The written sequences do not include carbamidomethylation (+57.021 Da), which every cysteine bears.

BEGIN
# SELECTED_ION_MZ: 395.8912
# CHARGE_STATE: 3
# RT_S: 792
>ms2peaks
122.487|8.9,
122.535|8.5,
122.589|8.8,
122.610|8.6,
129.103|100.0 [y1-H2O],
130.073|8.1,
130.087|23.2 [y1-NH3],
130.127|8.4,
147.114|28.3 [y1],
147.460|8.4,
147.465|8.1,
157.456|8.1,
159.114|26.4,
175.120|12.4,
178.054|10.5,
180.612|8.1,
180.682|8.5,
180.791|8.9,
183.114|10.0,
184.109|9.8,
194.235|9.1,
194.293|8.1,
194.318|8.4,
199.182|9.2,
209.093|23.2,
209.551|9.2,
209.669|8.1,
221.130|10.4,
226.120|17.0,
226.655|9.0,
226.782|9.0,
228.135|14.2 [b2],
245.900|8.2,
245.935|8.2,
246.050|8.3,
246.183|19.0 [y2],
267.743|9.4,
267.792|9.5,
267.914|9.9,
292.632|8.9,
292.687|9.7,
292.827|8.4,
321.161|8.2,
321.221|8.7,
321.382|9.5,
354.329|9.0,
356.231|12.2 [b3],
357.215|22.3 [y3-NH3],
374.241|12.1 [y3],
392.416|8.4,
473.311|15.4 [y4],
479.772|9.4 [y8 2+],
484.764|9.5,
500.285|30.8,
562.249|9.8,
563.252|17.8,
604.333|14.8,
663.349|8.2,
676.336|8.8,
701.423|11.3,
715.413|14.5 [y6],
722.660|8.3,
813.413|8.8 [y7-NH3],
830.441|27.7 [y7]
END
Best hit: INKDNQVQVK
ID confidence: secure, 99%
Modifications: none | Elemental formula: C50H88N16O17 | Error: +0.4 ppm | Matched intensity: 36% | Bond coverage: 7 of 9 | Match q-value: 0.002 | Neutral mass: 1184.652 Da

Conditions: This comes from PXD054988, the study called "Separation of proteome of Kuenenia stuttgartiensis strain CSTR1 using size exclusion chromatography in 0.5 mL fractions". Origin (species): Candidatus Kuenenia stuttgartensis. The sample: run type: fraction series; strain: CSTR1; material: cell extract; extract: size exclusion fraction F4 (0.5 mL); fraction: F4. The peptides result from digestion with trypsin. Run on Orbitrap Fusion, fragmented with HCD.